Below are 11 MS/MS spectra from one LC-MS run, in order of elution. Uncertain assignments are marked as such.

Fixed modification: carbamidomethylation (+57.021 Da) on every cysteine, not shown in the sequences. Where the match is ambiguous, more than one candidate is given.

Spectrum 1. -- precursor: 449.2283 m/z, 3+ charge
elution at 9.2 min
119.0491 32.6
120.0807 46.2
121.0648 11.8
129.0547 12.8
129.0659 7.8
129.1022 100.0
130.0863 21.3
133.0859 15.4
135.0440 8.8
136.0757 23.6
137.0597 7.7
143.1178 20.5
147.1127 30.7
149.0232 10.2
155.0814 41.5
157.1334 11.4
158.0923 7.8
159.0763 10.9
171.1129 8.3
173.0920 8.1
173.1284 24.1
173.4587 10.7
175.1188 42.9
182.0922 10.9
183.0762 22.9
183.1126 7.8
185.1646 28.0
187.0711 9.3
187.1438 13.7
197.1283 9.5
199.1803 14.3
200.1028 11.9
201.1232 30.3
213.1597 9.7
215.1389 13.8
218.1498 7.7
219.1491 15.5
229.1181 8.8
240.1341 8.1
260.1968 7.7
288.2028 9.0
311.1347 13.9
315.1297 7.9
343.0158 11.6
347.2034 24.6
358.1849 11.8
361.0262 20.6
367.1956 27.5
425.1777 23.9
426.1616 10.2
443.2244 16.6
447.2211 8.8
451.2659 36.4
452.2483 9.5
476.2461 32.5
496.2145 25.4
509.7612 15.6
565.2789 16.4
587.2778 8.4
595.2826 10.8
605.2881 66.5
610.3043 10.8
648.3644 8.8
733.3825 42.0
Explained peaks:
ion	m/z
y1	175.12
y3	347.20
y4	476.25
y5	605.29
y6	733.38
y6^2	367.20
y8^2	452.25
y9^2	509.76
b2	200.10
y1-17	158.09
y5-18	587.28
y10-17^2	565.28
b2-18	182.09
b2-17	183.08
b3-17	311.13
b4-18	425.18
b4-17	426.16
b5-18	496.21
b6-18	595.28
precursor-18^3	443.22
int(AQD)	315.13
Proposed sequence: QAQDAVKEEATR
Match confidence: 99%
Other contenders: none found
Precursor mass error: -0.2 ppm

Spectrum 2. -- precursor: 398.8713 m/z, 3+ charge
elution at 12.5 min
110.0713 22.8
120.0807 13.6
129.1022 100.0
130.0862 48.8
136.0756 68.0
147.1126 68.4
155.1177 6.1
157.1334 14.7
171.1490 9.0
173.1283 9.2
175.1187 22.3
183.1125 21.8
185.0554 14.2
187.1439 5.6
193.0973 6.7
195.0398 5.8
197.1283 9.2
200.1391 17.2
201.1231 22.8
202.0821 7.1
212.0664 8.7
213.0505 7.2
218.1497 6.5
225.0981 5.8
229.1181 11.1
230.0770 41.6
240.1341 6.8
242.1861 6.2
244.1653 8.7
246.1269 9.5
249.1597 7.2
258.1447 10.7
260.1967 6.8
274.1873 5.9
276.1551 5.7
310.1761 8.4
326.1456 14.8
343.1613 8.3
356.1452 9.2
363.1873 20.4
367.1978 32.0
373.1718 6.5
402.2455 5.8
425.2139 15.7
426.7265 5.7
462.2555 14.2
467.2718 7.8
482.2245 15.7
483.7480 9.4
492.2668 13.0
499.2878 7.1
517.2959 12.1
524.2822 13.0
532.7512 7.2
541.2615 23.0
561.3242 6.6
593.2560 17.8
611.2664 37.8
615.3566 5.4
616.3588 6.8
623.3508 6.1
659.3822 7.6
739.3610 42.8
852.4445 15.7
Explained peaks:
ion	m/z
y1	147.11
y2	310.18
y3	367.20
y4	482.22
y5	611.27
y6	739.36
y7	852.44
y7^2	426.73
y8^2	483.75
y9^2	541.26
b2	229.12
b3	343.16
y1-18	129.10
y1-17	130.09
y5-18	593.26
y9-17^2	532.75
a2	201.12
int(DN-28)	202.08
int(DN)	230.08
int(KE-18)	240.13
int(LK)	242.19
int(KE)	258.14
int(KED)	373.17
imm(Y)	136.08
Proposed sequence: LDNLKEDGYK
Match confidence: 99%
Other contenders: none found
Precursor mass error: -0.6 ppm

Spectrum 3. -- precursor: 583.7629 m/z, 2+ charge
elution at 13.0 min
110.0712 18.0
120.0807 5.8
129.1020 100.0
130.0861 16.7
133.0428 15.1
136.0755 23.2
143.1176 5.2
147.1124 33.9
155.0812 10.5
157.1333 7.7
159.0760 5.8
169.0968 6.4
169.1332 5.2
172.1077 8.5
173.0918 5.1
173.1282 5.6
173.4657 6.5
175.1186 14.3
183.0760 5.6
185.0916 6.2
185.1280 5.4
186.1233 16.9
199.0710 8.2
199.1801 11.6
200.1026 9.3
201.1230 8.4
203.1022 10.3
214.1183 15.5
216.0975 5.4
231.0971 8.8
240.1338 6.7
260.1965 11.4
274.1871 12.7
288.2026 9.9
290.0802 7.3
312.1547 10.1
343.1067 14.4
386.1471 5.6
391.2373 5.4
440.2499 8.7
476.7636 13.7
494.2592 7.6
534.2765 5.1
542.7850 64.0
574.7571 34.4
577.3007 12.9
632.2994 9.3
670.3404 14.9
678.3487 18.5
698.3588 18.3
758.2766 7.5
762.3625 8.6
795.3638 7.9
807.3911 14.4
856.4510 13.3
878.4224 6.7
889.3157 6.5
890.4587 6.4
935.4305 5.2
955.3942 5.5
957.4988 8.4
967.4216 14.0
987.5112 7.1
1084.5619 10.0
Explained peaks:
ion	m/z
y1	147.11
y2	260.20
y3	391.24
y5	577.30
y6	678.35
y7	807.39
y8	967.42
b2	200.10
y1-18	129.10
y1-17	130.09
b2-17	183.08
b3-17	343.11
b7-18	758.28
b8-18	889.32
a2	172.11
precursor-18^2	574.76
imm(C(cam))	133.04
Proposed sequence: QACETGEMIK
Match confidence: 99%
Other contenders: none found
Precursor mass error: +0.4 ppm

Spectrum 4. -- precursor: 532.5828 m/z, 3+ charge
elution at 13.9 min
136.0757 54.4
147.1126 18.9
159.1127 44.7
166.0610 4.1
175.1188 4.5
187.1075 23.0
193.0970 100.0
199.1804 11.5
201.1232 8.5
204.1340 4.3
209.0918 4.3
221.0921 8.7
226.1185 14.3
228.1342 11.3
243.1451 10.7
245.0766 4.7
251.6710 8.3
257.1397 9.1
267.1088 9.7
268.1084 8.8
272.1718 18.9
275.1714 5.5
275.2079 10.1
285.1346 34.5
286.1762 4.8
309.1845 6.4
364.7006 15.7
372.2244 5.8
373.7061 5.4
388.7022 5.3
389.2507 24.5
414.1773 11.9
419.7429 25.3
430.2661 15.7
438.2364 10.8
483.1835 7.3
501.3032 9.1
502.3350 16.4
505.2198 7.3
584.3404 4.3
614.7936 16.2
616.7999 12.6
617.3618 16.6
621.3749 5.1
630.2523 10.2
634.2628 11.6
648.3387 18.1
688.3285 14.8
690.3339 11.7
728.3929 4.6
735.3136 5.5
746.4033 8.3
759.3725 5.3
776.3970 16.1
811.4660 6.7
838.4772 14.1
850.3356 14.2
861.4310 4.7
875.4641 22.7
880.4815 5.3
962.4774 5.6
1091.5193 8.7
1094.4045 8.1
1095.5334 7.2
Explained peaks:
ion	m/z
y1	147.11
y2	275.21
y3	389.25
y4	502.34
y4^2	251.67
y5	617.36
y5^2	309.18
y6	746.40
y6^2	373.71
y7	861.43
y8	962.48
y9	1091.52
y10^2	614.79
y11^2	688.33
b2	221.09
b4	505.22
b5	634.26
b6	735.31
b7	850.34
b9	1094.40
y3-17	372.22
y6-18	728.39
y6-18^2	364.70
a2	193.10
int(IN)	228.13
int(NK)	243.15
int(DE)	245.08
int(FH-28)	257.14
int(HE)	267.11
int(FH)	285.13
int(FHE)	414.18
int(HETD)	483.18
imm(Y)	136.08
Proposed sequence: GYFHETDEDINKK
Match confidence: 99%
Other contenders: none found
Precursor mass error: +0.1 ppm
Further peaks fit a co-eluting peptide: SVVQM[+15.9949]APSVK, charge 2, m/z 531.29; its peaks: b2 187.11, b3 286.18, y4 430.27, y5 501.30, y6 648.34, y7 776.40, y8 875.46

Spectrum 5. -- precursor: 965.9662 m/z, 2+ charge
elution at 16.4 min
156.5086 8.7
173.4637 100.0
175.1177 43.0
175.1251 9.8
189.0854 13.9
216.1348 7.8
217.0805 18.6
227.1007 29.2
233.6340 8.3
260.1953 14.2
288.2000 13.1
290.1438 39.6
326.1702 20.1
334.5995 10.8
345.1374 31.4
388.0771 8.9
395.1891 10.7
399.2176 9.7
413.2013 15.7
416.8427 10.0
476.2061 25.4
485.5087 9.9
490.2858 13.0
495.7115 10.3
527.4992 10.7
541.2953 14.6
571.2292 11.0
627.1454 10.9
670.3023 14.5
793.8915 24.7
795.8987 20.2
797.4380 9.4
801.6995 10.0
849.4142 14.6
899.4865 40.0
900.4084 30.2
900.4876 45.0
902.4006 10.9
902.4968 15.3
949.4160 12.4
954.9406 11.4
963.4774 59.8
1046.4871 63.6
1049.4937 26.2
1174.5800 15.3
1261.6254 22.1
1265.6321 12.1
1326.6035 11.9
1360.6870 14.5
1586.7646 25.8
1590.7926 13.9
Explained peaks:
ion	m/z
y2	260.20
y4	490.29
y10	1046.49
y11	1174.58
y12	1261.63
y13	1360.69
y15	1586.76
y15^2	793.89
b2	217.08
b3	345.14
b5	571.23
b6	670.30
b13	1326.60
y16-17^2	849.41
a2	189.09
int(PEV)	326.17
int(PEVS)	413.20
int(PEVSK)	541.30
Proposed sequence: SEQPEVSKPASADDTEIK
Match confidence: 99%
Other contenders: none found
Precursor mass error: +0.6 ppm

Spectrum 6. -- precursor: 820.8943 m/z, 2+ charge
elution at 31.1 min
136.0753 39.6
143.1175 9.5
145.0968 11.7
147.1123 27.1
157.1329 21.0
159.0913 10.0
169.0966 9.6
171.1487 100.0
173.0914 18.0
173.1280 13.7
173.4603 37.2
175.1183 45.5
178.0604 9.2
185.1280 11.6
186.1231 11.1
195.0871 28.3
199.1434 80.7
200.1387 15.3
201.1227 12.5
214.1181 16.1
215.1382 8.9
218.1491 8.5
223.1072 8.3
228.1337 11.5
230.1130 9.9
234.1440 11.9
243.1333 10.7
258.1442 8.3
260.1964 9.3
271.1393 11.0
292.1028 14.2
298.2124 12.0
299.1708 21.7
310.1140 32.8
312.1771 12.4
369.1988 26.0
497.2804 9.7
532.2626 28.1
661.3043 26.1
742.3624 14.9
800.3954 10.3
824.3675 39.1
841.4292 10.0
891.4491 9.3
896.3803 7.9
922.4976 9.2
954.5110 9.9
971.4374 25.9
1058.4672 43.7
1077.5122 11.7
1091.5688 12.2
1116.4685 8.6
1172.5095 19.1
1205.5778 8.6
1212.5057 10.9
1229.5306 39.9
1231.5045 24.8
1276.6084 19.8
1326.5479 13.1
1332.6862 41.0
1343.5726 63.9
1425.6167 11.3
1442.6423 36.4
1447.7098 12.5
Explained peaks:
ion	m/z
y1	175.12
y2	312.18
y3	369.20
y4	532.26
y5	661.30
y6	824.37
y7	971.44
y8	1058.47
y9	1172.51
y10	1229.53
y11	1343.57
y12	1442.64
b2	199.14
b3	298.21
y10-17	1212.51
y11-17	1326.55
y12-17	1425.62
b8-17	800.40
a2	171.15
int(VN-28)	186.12
int(GH)	195.09
int(VN)	214.12
int(VNG)	271.14
imm(Y)	136.08
Proposed sequence: VVVNGNSFYEYGHR
Match confidence: 99%
Other contenders: none found
Precursor mass error: -0.2 ppm
Further peaks fit a co-eluting peptide: YSGELHLVHWNSAK, charge 2, m/z 820.91; its peaks: y1 147.11, y2 218.15, y6 742.36, y7 841.43, y8 954.51, y9 1091.57

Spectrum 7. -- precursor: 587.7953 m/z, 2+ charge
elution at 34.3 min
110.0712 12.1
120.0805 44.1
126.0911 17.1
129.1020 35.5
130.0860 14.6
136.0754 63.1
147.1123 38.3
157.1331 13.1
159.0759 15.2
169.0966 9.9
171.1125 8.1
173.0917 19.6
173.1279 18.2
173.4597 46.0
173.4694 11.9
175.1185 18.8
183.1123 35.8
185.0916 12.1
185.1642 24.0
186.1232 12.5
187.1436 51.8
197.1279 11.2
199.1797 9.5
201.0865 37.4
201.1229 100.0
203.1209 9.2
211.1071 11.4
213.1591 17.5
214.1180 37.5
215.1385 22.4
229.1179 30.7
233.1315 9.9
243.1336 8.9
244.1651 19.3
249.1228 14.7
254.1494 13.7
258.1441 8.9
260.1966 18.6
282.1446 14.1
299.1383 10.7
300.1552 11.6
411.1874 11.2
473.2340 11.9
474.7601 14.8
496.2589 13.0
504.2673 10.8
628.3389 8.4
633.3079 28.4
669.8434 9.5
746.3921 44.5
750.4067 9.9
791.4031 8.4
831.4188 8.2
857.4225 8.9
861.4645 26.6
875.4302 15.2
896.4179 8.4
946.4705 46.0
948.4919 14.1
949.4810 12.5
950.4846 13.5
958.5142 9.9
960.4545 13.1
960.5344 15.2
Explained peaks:
ion	m/z
y1	147.11
y2	260.20
y4	504.27
y5	633.31
y6	746.39
y7	875.43
y8	946.47
b2	229.12
b3	300.16
y1-18	129.10
y1-17	130.09
y7-18	857.42
b2-18	211.11
b3-18	282.14
b4-18	411.19
a2	201.12
Proposed sequence: EVAELEDEIK
Match confidence: 99%
Other contenders: none found
Precursor mass error: -0.4 ppm

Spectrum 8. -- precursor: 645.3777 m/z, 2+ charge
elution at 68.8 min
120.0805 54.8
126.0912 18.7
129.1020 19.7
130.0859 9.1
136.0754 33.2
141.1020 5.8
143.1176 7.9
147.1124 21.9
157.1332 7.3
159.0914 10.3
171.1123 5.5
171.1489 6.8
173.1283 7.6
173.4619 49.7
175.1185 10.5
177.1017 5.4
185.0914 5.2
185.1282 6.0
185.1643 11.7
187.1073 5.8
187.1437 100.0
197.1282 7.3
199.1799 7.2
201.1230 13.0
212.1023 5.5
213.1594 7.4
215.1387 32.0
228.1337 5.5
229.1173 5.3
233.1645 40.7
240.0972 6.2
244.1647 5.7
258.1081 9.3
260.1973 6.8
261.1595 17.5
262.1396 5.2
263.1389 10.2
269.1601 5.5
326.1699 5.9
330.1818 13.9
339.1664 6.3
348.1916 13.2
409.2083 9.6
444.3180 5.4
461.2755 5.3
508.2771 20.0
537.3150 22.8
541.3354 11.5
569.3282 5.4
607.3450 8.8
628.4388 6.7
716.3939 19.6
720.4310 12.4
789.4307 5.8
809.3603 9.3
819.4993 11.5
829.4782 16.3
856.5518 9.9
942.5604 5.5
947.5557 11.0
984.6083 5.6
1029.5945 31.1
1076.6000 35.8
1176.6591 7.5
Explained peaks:
ion	m/z
y1	147.11
y7	716.39
y8	829.48
y9	942.56
y10	1029.59
y11	1176.66
b2	261.16
b3	348.19
b4	461.28
y1-18	129.10
y1-17	130.09
b3-18	330.18
a2	233.16
imm(F)	120.08
Proposed sequence: IFSLLANVADVK
Match confidence: 50%
Other contenders: LFSLLANVADVK (50%)

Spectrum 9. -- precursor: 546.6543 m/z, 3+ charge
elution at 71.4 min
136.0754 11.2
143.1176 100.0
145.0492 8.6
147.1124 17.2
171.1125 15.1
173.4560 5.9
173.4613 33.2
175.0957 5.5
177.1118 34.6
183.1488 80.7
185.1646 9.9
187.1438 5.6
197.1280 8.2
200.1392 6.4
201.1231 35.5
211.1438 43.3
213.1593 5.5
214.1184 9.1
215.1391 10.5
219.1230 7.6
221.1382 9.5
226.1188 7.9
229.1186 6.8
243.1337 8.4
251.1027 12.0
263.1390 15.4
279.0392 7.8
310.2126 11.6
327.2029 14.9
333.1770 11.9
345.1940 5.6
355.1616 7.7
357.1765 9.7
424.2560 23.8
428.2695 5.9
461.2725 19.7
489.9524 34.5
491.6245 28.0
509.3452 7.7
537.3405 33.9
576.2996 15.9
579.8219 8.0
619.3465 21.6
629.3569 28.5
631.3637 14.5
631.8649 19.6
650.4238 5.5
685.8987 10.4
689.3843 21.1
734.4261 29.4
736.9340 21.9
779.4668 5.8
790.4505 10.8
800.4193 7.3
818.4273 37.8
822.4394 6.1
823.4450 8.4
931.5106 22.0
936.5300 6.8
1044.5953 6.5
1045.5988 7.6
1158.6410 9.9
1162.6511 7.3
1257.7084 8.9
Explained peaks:
ion	m/z
y1	147.11
y3	333.18
y4	461.27
y5	576.30
y6	689.38
y6^2	345.19
y7	818.43
y8	931.51
y9	1044.60
y10	1158.64
y10^2	579.82
y11	1257.71
y11^2	629.36
y12^2	685.90
y13^2	734.43
y13^3	489.95
b2	171.11
y7-18	800.42
a2	143.12
int(PIV)	310.21
int(IVN)	327.20
int(PIVN)	424.26
int(PIVNL)	537.34
int(PIVNLL)	650.42
y9+i	1045.60
Proposed sequence: GLPIVNLLELDKGEK
Match confidence: 99%
Other contenders: none found
Precursor mass error: +0.7 ppm

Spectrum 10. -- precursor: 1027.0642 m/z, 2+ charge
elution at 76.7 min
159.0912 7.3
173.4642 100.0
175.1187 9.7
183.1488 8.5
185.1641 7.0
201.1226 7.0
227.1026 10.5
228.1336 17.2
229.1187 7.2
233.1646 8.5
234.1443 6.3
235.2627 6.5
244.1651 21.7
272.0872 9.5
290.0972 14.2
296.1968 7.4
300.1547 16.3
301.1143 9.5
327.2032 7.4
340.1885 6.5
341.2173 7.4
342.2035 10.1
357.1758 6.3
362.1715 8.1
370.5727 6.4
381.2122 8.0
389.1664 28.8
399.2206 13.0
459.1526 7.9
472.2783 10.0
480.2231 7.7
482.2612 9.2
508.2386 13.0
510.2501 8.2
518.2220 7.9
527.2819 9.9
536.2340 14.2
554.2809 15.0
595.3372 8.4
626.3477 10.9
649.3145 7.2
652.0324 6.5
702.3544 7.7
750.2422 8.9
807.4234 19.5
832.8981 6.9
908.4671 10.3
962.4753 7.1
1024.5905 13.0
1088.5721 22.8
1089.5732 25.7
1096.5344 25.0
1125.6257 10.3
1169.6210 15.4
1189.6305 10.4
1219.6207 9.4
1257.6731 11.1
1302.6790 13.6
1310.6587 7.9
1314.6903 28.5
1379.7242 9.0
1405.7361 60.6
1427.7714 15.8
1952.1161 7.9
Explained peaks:
ion	m/z
y4	472.28
y8	962.48
y11	1257.67
y12	1314.69
y13	1427.77
b3	300.15
b4	399.22
b5	527.28
b6	626.35
b4-18	381.21
b5-17	510.25
b12-17	1189.63
Proposed sequence: GEIVQVIGPVVDVEFPLDK
Match confidence: 90%
Other contenders: none found
Precursor mass error: -0.2 ppm

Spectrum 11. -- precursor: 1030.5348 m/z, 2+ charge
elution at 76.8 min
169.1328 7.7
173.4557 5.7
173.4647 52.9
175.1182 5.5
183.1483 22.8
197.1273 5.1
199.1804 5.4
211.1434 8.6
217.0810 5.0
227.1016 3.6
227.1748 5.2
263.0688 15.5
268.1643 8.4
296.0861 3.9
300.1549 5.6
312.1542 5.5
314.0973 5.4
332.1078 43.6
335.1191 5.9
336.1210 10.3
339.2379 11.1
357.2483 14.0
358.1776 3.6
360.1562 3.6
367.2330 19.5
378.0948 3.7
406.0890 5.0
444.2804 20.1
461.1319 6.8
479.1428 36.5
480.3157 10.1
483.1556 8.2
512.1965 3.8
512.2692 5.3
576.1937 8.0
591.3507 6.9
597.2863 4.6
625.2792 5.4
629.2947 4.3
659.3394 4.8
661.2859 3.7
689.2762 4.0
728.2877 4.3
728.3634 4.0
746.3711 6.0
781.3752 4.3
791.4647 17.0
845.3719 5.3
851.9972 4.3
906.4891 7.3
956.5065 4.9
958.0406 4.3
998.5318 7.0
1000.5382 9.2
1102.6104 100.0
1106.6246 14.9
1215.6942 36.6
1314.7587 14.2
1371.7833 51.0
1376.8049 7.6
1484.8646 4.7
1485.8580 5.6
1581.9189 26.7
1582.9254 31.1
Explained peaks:
ion	m/z
y3	357.25
y4	444.28
y5	591.35
y7	791.46
y8	906.49
y10	1102.61
y11	1215.69
y12	1314.76
y13	1371.78
y14	1484.86
y15	1581.92
b2	217.08
b3	332.11
b4	479.14
b5	576.19
b6	689.28
b8	845.37
y3-18	339.24
b3-18	314.10
b4-18	461.13
b5-64	512.20
b6-64	625.28
b7-18	728.29
b8-64	781.38
a6	661.29
precursor-64^2	998.53
int(PV-28)	169.13
int(PI-28)	183.15
int(PV)	197.13
int(PI)	211.14
int(DM[+15.9949])	263.07
int(PIG)	268.16
int(PVD)	312.15
int(M[+15.9949]PI)	358.18
int(PIGV)	367.23
int(DDM[+15.9949])	378.09
int(PIGVI)	480.32
int(PVDSL)	512.27
int(PVDSLF)	659.34
y14+i	1485.86
y15+i	1582.93
Proposed sequence: TDDM[+15.9949]PIGVIPVDSLFSPIK
Match confidence: 99%
Other contenders: none found
Precursor mass error: +0.1 ppm

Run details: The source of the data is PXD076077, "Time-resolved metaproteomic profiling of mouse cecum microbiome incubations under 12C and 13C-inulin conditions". Cecal microbial cells incubated anaerobically at 37 °C in 10-fold diluted Gifu medium with 4 g/l inulin or U-13C-inulin; proteins trypsin-digested; label-free DDA LC-MS/MS on Orbitrap Fusion. Proteolysis was carried out with trypsin. The measurements used Orbitrap Fusion as the mass spectrometer and HCD for fragmentation.